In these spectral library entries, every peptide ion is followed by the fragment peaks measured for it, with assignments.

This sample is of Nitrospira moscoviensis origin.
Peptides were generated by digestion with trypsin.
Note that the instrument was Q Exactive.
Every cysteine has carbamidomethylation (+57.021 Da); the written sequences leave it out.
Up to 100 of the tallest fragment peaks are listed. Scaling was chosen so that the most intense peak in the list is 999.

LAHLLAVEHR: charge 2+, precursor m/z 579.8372
86.0969 279 L/I immonium
90.6854 176
91.0576 510
92.9057 254
110.0711 999 H immonium
118.7986 195
124.8078 182
129.1019 342
142.0241 179
147.1127 298
167.0554 632
175.1188 444 y1
209.1030 290 int AH
223.1547 329 int HL-CO
251.1478 209 int HL
285.0075 263
299.0577 240
301.0158 223
312.1760 373 y2
322.1862 899 b3
355.0674 245
611.3187 341 y5
724.4011 676 y6
836.2182 303
837.4843 581 y7
939.9290 234
956.9109 217
P(correct): 0.99

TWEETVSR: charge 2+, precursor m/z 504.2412
70.0657 520
72.0812 390 V immonium
72.2644 811
73.0472 152
74.0606 152 a1
84.0449 228 E-H2O immonium
84.0812 306
86.0966 841
91.0574 466
92.9055 150
101.0714 113
102.0914 501
110.0711 164
112.0873 137 R-NH3 immonium
117.5837 138
120.0809 209
123.1166 489
129.0656 331
129.1019 236
132.0807 365
133.0601 126
136.0758 203
140.1428 150
147.1113 150
149.0442 175
153.5802 126
159.1119 532
167.0547 744
168.0553 157
175.1181 833 y1
187.1429 175
201.1233 156
202.1065 999
217.0817 177
246.1323 408
260.1371 526 a2
261.8871 107
271.1767 313
288.1331 261 b2
288.2017 947
299.0602 783
301.0205 204
301.0588 315
304.1374 731
325.8803 114
341.2421 187
344.9722 158
418.9905 531
443.2200 140
462.2585 181 y4
487.2621 158
591.3047 292 y5
633.3190 179
681.3624 138
701.3834 176
720.3448 561 y6
762.4137 176
P(correct): 0.98

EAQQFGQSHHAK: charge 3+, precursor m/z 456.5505
101.0709 807 Q immonium
101.1074 39 K immonium
101.4191 39
102.0551 184 a1
110.0599 51
110.0711 859 H immonium
113.6235 33
120.0804 654 F immonium
129.0654 320
129.1017 414 y1-H2O
130.0859 167 y1-NH3
146.0918 59
147.1124 290 y1
155.0806 999
165.0657 35
169.0602 84
173.0910 329 a2
175.1189 121
183.0755 652 b2-H2O
186.0871 147 int GQ
195.2313 32
200.1019 247 int AQ
200.1391 97 y2-H2O
201.0857 78 b2
209.0391 50
209.1028 201 int HA
212.1026 73
218.1488 301 y2
222.1217 75
225.0979 59 int SH
227.1116 41
231.1120 138
239.1128 97
240.0968 310
248.1383 79
249.0969 59
257.1233 84 int QQ
259.1065 57
275.1236 100 int HH
283.1359 42
290.1528 77 y5 2+
311.1330 473 b3-H2O
320.1333 119
328.1588 113 int AQQ
333.1518 70 int QFG
333.1875 85
338.6779 59
342.1416 97
345.1761 41 y6-H2O 2+
345.6690 94 y6-NH3 2+
355.2076 302 y3
356.6889 408
362.1566 65 int SHH
365.1728 152
370.1351 76
373.6856 88 y7-H2O 2+
374.1788 79 y7-NH3 2+
378.1787 45
382.6917 363 y7 2+
383.8553 60
387.1628 58
413.8361 47
438.7065 60
439.1949 58 b4-H2O
444.1885 59
446.2717 186
447.7201 178
449.1743 47
470.3665 61
492.2663 115 y4
502.7295 91
503.2281 96
511.2459 203 y9-H2O 2+
511.7438 359 y9-NH3 2+
512.2391 129
521.6429 36
526.2612 50
529.2513 44
547.2330 86
549.2432 50
557.3093 53
567.2571 141
575.3140 290
575.7722 70 y10-NH3 2+
576.3034 58
579.2980 359 y5
618.2706 55
668.3082 41
675.5228 53
707.3522 61 y6
712.3663 48
747.3541 49 y7-NH3
764.3740 263 y7
765.3594 117
777.3323 63
822.3573 40
876.3703 57 b8
905.3577 45
911.4324 102 y8
P(correct): 0.99